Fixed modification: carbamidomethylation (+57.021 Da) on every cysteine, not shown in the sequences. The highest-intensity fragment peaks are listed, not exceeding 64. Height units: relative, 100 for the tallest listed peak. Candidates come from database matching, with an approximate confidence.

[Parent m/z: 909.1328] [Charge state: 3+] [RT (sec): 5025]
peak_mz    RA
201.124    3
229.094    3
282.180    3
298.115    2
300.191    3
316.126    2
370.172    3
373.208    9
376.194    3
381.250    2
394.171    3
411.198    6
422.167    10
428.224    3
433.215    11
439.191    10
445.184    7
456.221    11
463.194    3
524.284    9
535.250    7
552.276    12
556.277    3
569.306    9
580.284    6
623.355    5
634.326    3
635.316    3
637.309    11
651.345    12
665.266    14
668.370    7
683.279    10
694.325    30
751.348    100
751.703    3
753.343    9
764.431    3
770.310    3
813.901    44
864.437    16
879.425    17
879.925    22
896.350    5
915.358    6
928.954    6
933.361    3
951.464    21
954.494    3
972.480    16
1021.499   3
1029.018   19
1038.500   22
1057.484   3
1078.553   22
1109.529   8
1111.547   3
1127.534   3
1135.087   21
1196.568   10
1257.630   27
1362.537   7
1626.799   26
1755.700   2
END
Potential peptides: {"GGNNLLVISVMPGSQPSLNSEEKPEK isolated at M+1": 0.90}
Chemical formula: C116H194N32O41S
Monoisotopic mass: 2723.3800 Da
Bond coverage: 10 of 25
Order not fixed by the main ion series: G1-N3, N4-L5, P12-Q15, P16-K23, P24-K26
Ions assigned: b3 (229.094), int. VIS-H2O (282.180), int. VIS (300.191), int. PGSQ (370.172), y3 (373.208), a5 (428.224), b5-NH3 (439.191), b5 (456.221), b6-NH3 (552.276), b6 (569.306), b7-NH3 (651.345), b7 (668.370), b8-NH3 (764.431), y15 2+ (813.901), y16 2+ (879.425), y16 2+ 13C (879.925), y17 2+ (928.954), y18 2+ (972.480), y19 2+ (1029.018), y20 2+ (1078.553), y21 2+ (1135.087), y11 (1257.630), y15 (1626.799)

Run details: Biological source: Homo sapiens. Conditions of this sample: strain: U2OS; treatment: untreated; time: 0 h; extract: His10-SUMO-2 conjugate purification (denaturing). Digested with trypsin. The data were collected using HCD fragmentation.